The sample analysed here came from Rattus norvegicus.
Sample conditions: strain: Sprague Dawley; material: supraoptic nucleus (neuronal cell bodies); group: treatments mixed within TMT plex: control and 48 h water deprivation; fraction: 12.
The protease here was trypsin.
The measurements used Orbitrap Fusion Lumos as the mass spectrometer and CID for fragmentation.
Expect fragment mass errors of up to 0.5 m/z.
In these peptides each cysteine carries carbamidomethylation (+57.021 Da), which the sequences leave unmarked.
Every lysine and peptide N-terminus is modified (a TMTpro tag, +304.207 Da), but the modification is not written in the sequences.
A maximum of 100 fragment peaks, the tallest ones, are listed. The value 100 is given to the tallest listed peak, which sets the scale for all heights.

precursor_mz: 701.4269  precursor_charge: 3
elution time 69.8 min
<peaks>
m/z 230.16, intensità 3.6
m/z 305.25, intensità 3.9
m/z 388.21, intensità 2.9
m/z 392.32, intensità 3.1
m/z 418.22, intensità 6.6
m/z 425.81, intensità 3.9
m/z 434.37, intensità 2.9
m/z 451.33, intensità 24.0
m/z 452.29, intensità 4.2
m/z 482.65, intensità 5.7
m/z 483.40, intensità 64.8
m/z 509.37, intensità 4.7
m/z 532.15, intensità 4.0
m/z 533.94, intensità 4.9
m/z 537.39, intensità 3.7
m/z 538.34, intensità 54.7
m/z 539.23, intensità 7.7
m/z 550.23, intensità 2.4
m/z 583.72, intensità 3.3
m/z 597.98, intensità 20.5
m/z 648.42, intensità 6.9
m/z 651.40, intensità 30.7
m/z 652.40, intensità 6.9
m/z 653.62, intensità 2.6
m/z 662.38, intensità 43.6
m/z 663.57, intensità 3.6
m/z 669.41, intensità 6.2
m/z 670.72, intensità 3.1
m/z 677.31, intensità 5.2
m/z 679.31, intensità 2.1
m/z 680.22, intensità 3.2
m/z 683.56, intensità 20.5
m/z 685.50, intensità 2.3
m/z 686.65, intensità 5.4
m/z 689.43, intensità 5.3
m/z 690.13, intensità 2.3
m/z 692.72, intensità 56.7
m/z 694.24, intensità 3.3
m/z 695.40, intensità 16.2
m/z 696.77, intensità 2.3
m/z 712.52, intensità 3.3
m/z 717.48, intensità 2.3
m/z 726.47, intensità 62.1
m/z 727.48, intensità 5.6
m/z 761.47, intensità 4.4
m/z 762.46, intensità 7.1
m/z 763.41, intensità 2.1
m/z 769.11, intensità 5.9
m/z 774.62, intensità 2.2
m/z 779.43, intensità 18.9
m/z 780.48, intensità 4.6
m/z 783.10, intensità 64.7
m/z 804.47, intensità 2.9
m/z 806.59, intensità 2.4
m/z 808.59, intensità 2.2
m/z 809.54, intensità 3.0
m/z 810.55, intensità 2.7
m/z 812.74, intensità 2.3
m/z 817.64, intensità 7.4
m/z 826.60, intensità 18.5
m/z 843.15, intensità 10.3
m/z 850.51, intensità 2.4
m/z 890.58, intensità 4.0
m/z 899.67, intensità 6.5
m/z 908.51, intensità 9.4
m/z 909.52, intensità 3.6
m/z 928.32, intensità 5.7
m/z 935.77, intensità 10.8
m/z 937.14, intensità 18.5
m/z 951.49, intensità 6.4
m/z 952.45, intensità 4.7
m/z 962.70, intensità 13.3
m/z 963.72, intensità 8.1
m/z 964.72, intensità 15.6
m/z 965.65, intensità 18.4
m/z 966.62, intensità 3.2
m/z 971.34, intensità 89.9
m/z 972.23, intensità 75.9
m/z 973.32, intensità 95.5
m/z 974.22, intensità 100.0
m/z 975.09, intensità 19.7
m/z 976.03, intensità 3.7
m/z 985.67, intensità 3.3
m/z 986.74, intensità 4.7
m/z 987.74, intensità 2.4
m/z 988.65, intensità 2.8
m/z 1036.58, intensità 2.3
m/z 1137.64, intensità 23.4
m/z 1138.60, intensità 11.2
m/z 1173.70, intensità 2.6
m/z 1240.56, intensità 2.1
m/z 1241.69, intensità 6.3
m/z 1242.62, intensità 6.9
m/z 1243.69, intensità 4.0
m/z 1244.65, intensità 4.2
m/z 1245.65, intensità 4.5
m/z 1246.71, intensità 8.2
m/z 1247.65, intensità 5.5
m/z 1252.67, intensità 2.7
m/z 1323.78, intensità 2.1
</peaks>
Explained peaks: 451.33 = y1 +K; 538.34 = y2 +S; 651.40 = y3 +L; 779.43 = y4 +Q; 908.51 = y5 +E; 1036.58 = y6 +Q; 1137.64 = y7 +T; 1252.67 = y8 +D; 843.15 = y9++ +K; 418.22 = b1 +L; 850.51 = b2 +K; 965.65 = b3 +D; 483.40 = b3++; 597.98 = b5++ +TQ; 1323.78 = b6 +E; 662.38 = b6++; 726.47 = b7++ +Q; 783.10 = b8++ +L; 826.60 = b9++ +S; 761.47 = y4-H2O; 762.46 = y4-NH3; 695.40 = precursor-H2O+++; 452.29 = y1 isotope; 539.23 = y2 isotope; 652.40 = y3 isotope; 763.41 = y4-NH3 isotope; 780.48 = y4 isotope; 909.52 = y5 isotope; 966.62 = b3 isotope; 1138.60 = y7 isotope
Assignment: LKDTQEQLSK
Match confidence: 0.99
Formula: C74[13C]21H163N17[15N]6O28; Mass error: +1.1 ppm; Explained intensity: 42%; Bond coverage: 9 of 9; Taxon: Rattus norvegicus; Measured neutral mass: 2101.259 Da